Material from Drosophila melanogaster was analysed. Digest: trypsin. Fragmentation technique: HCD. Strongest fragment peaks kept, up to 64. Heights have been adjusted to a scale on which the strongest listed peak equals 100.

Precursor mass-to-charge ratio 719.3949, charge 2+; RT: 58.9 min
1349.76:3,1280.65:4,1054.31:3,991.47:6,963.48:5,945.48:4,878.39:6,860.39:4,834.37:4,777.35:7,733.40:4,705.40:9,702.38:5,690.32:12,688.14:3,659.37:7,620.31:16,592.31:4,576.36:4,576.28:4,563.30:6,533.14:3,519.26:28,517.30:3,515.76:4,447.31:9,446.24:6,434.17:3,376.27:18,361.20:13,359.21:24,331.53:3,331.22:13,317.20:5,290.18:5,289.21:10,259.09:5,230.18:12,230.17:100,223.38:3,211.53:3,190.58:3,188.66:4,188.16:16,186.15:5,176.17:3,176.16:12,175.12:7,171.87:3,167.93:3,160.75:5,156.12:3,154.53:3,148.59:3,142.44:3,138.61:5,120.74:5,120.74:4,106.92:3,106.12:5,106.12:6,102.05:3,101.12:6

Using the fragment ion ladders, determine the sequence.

For precursor m/z 719.3949 and charge 2+: neutral mass 1436.775 Da.

y series, read from the C-terminus, beginning at water plus a proton (19.018):
y1 376.27: +357.25 = K(+229.16)
y2 447.31: +71.04 = A
y3 576.36: +129.05 = E
y4 705.40: +129.04 = E
Final y -> MH+: 732.38 = an unassigned stretch

b series, read from the N-terminus, beginning at a proton (1.007):
b1 317.20: +316.19 = S with the terminal +229.16
b3 519.26: +202.06 = a gap, perhaps A + M, or D + S
b4 620.31: +101.05 = T
b5 733.40: +113.09 = L/I
b7 991.47: +258.07 = perhaps E + E
From the last b ion to the whole peptide (MH+ - H2O): 428.30 = a gap, perhaps A + K(+229.16)

Combined: (+229.16)-S[202.06]TLEEAK(+229.16). These steps give only the mass of each gap. Leu and Ile weigh the same, so both are written L.

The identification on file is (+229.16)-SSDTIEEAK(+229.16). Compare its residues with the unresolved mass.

SD accounts for the 202.06 gap (calc. 202.059).
Calculated mass 1436.776 Da; observed 1436.775 Da.

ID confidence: 99%
Annotated peaks: 230.17 -> whole tag; 289.21 -> a1; 317.20 -> b1; 376.27 -> y1; 447.31 -> y2; 519.26 -> b3; 576.36 -> y3; 592.31 -> a4; 620.31 -> b4; 705.40 -> y4; 733.40 -> b5; 963.48 -> a7; 991.47 -> b7